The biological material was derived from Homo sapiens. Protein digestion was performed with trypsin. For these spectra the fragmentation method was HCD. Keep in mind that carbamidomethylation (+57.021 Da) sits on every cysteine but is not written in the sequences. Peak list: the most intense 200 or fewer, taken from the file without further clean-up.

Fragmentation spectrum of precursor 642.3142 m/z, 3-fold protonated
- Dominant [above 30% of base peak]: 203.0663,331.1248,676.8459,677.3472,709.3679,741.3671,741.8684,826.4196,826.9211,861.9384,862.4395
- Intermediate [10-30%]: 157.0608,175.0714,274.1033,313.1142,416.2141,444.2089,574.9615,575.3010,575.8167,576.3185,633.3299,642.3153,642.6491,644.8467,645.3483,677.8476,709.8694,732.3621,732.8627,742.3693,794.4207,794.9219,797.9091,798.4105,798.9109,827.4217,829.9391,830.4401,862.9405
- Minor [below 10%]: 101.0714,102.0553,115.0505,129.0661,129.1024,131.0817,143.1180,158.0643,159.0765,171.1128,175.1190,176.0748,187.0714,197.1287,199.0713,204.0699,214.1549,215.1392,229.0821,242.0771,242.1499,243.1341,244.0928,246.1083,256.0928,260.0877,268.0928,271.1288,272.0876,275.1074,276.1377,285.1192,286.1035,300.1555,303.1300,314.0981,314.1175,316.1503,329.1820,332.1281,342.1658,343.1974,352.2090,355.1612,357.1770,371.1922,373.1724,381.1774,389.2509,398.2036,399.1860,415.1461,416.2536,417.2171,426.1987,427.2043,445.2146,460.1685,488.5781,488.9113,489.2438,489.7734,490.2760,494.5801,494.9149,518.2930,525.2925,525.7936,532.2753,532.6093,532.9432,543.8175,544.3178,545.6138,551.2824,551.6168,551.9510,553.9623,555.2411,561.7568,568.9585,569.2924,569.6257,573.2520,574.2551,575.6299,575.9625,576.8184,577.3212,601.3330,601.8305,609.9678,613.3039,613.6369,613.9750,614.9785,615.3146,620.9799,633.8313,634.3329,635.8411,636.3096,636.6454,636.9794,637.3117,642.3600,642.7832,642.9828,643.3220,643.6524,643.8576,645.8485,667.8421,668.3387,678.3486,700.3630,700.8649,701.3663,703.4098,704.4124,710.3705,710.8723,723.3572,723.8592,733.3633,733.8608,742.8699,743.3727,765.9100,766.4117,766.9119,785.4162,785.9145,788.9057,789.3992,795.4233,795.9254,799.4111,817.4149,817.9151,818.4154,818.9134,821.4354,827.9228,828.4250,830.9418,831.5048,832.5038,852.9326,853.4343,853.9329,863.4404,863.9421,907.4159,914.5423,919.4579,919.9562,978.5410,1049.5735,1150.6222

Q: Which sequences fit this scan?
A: SDAGLESDTAM(+15.99)KKGETLR
Reliability: 99%

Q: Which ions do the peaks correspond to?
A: 101.0714: int(AG-CO); 102.0553: immonium E; 129.0661: int(AG); 143.1180: int(GL-CO); 159.0765: int(DA-CO); 171.1128: int(GL); 175.0714: a2; 175.1190: y1; 176.0748: a2 isotope; 187.0714: int(DA); 197.1287: int(TL-H2O); 203.0663: b2; 204.0699: b2 isotope; 215.1392: int(TL); 242.1499: int(AGL); 243.1341: int(LE); 244.0928: int(DAG); 246.1083: a3; 256.0928: b3-H2O; 274.1033: b3; 275.1074: b3 isotope; 276.1377: int(M(+15.99)K); 300.1555: int(GLE); 303.1300: a4; 313.1142: b4-H2O; 314.1175: b4-H2O isotope; 331.1248: b4; 332.1281: b4 isotope; 352.2090: y6 2+; 357.1770: int(DAGL); 371.1922: int(AGLE); 389.2509: y3; 416.2141: a5; 416.2536: y7 2+; 417.2171: a5 isotope; 426.1987: b5-H2O; 427.2043: b5-H2O isotope; 444.2089: b5; 445.2146: b5 isotope; 489.7734: y8 2+; 490.2760: y8 2+ isotope; 518.2930: y4; 525.2925: y9 2+; 525.7936: y9 2+ isotope; 543.8175: y10-CH4SO 2+; 544.3178: y10-CH4SO 2+ isotope; 551.2824: y15 3+; 551.6168: y15 3+ isotope; 551.9510: y15 3+ 2nd isotope; 555.2411: b6-H2O; 573.2520: b6; 574.2551: b6 isotope; 574.9615: y16 3+; 575.3010: y16 3+ isotope; 575.6299: y16 3+ 2nd isotope; 575.8167: y10 2+; 575.9625: y16 3+ 3rd isotope; 576.3185: y10 2+ isotope; 576.8184: y10 2+ 2nd isotope; 577.3212: y10 2+ 3rd isotope; 601.3330: y11-CH4SO 2+; 601.8305: y11-CH4SO 2+ isotope; 613.3039: y17 3+; 613.6369: y17 3+ isotope; 613.9750: y17 3+ 2nd isotope; 620.9799: parent-CH4SO 3+; 633.3299: y11 2+; 633.8313: y11 2+ isotope; 634.3329: y11 2+ 2nd isotope; 636.3096: parent-H2O 3+; 636.6454: parent-H2O 3+ isotope; 636.9794: parent-H2O 3+ 2nd isotope; 637.3117: parent-H2O 3+ 3rd isotope; 642.3153: parent 3+; 642.6491: parent 3+ isotope; 642.9828: parent 3+ 2nd isotope; 643.3220: parent 3+ 3rd isotope; 644.8467: y12-CH4SO 2+; 645.3483: y12-CH4SO 2+ isotope; 645.8485: y12-CH4SO 2+ 2nd isotope; 667.8421: y12-H2O 2+; 668.3387: y12-H2O 2+ isotope; 676.8459: y12 2+; 677.3472: y12 2+ isotope; 677.8476: y12 2+ 2nd isotope; 678.3486: y12 2+ 3rd isotope; 703.4098: y6; 704.4124: y6 isotope; 709.3679: y13-CH4SO 2+; 709.8694: y13-CH4SO 2+ isotope; 710.3705: y13-CH4SO 2+ 2nd isotope; 710.8723: y13-CH4SO 2+ 3rd isotope; 732.3621: y13-H2O 2+; 732.8627: y13-H2O 2+ isotope; 733.3633: y13-H2O 2+ 2nd isotope; 733.8608: y13-H2O 2+ 3rd isotope; 741.3671: y13 2+; 741.8684: y13 2+ isotope; 742.3693: y13 2+ 2nd isotope; 742.8699: y13 2+ 3rd isotope; 765.9100: y14-CH4SO 2+; 766.4117: y14-CH4SO 2+ isotope; 766.9119: y14-CH4SO 2+ 2nd isotope; 788.9057: y14-H2O 2+; 794.4207: y15-CH4SO 2+; 794.9219: y15-CH4SO 2+ isotope; 795.4233: y15-CH4SO 2+ 2nd isotope; 795.9254: y15-CH4SO 2+ 3rd isotope; 797.9091: y14 2+; 798.4105: y14 2+ isotope; 798.9109: y14 2+ 2nd isotope; 799.4111: y14 2+ 3rd isotope; 817.4149: y15-H2O 2+; 817.9151: y15-H2O 2+ isotope; 818.4154: y15-H2O 2+ 2nd isotope; 818.9134: y15-H2O 2+ 3rd isotope; 826.4196: y15 2+; 826.9211: y15 2+ isotope; 827.4217: y15 2+ 2nd isotope; 827.9228: y15 2+ 3rd isotope; 829.9391: y16-CH4SO 2+; 830.4401: y16-CH4SO 2+ isotope; 830.9418: y16-CH4SO 2+ 2nd isotope; 831.5048: y7; 832.5038: y7 isotope; 852.9326: y16-H2O 2+; 853.4343: y16-H2O 2+ isotope; 853.9329: y16-H2O 2+ 2nd isotope; 861.9384: y16 2+; 862.4395: y16 2+ isotope; 862.9405: y16 2+ 2nd isotope; 863.4404: y16 2+ 3rd isotope; 914.5423: y8-CH4SO; 919.4579: y17 2+; 919.9562: y17 2+ isotope; 978.5410: y8; 1049.5735: y9; 1150.6222: y10